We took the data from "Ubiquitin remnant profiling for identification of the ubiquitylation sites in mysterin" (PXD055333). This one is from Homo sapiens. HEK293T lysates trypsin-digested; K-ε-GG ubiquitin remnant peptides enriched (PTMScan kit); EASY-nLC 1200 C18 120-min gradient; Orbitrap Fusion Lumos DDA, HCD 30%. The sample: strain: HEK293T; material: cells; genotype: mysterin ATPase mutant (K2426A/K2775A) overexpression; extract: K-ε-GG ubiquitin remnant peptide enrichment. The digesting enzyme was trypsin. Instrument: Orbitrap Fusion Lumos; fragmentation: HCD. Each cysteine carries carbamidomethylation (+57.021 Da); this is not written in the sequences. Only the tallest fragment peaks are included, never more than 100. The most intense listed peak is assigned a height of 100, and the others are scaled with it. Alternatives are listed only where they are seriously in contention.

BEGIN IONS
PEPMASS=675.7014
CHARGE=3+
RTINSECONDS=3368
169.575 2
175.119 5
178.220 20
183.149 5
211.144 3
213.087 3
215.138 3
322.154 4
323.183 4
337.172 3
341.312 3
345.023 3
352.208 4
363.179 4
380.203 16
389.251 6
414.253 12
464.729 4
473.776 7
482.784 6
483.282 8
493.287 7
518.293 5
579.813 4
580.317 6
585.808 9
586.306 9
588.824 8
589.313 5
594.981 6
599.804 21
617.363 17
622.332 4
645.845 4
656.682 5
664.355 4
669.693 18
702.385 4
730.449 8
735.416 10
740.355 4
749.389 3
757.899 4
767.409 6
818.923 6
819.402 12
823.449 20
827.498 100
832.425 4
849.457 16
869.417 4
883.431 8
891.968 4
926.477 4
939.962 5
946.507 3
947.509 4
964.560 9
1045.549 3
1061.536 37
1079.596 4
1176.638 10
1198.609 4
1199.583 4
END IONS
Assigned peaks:
* 175.119 = y1
* 183.149 = internal PI-CO
* 211.144 = internal PI
* 213.087 = internal PD
* 215.138 = internal TL
* 352.208 = a2
* 363.179 = b2-NH3
* 380.203 = b2
* 389.251 = y3
* 414.253 = y7++
* 473.776 = y8-H2O++
* 482.784 = y8++
* 493.287 = b3
* 518.293 = y4
* 579.813 = y10-H2O++
* 580.317 = y10-NH3++
* 588.824 = y10++
* 599.804 = b9++
* 617.363 = y5
* 622.332 = b4
* 645.845 = y11++
* 669.693 = precursor-H2O+++
* 702.385 = y12++
* 730.449 = y6
* 735.416 = b5
* 757.899 = y13-H2O++
* 818.923 = b13++
* 823.449 = y14++
* 827.498 = y7
* 832.425 = b6-NH3
* 849.457 = b6
* 891.968 = y15++
* 946.507 = b7
* 947.509 = b7 M+1
* 964.560 = y8
* 1061.536 = b8
* 1079.596 = y9
* 1176.638 = y10
* 1198.609 = b9
Matches:
* K(gg)HLEINPDHPIVETLR (0.99)
Precursor mass error: +1.0 ppm
Intensity explained: 75%
Source protein: Heat shock protein HSP 90-beta (HSP90AB1, P08238)
Location: 624-639
Order not shown by the fragments: T14-L15